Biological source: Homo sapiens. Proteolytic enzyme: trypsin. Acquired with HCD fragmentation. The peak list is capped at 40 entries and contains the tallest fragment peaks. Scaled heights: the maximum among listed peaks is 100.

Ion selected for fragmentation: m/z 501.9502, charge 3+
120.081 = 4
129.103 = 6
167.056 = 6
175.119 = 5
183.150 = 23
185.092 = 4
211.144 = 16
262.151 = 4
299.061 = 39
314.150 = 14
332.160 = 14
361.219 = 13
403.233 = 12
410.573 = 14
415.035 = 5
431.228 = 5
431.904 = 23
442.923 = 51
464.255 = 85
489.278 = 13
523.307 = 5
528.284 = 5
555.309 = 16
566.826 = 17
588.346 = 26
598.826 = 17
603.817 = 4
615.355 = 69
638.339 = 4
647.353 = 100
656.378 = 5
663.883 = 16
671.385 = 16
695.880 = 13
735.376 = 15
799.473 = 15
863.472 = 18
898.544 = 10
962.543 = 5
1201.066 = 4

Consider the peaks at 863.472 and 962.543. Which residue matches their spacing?
The gap equals 99.071 and corresponds to valine (V), which has a residue mass of 99.068.

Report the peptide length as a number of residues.
Peptide length = 13 residues.

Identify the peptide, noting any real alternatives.
IPPSFVKM[Oxidation]VQVSR (99%)

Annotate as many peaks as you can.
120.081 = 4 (imm(F))
129.103 = 6 (?)
167.056 = 6 (?)
175.119 = 5 (y1)
183.150 = 23 (a2)
185.092 = 4 (?)
211.144 = 16 (b2)
262.151 = 4 (y2)
299.061 = 39 (?)
314.150 = 14 (PSF-H2O internal)
332.160 = 14 (PSF internal)
361.219 = 13 (y3)
403.233 = 12 (?)
410.573 = 14 (?)
415.035 = 5 (?)
431.228 = 5 (PSFV internal)
431.904 = 23 (y11+++)
442.923 = 51 (?)
464.255 = 85 (y12+++)
489.278 = 13 (y4)
523.307 = 5 (y9-CH4SO++)
528.284 = 5 (PPSFV internal)
555.309 = 16 (y9++)
566.826 = 17 (y10-CH4SO++)
588.346 = 26 (y5)
598.826 = 17 (y10++)
603.817 = 4 (?)
615.355 = 69 (y11-CH4SO++)
638.339 = 4 (?)
647.353 = 100 (y11++)
656.378 = 5 (PPSFVK internal)
663.883 = 16 (y12-CH4SO++)
671.385 = 16 (y6-CH4SO)
695.880 = 13 (y12++)
735.376 = 15 (y6)
799.473 = 15 (y7-CH4SO)
863.472 = 18 (y7)
898.544 = 10 (y8-CH4SO)
962.543 = 5 (y8)
1201.066 = 4 (?)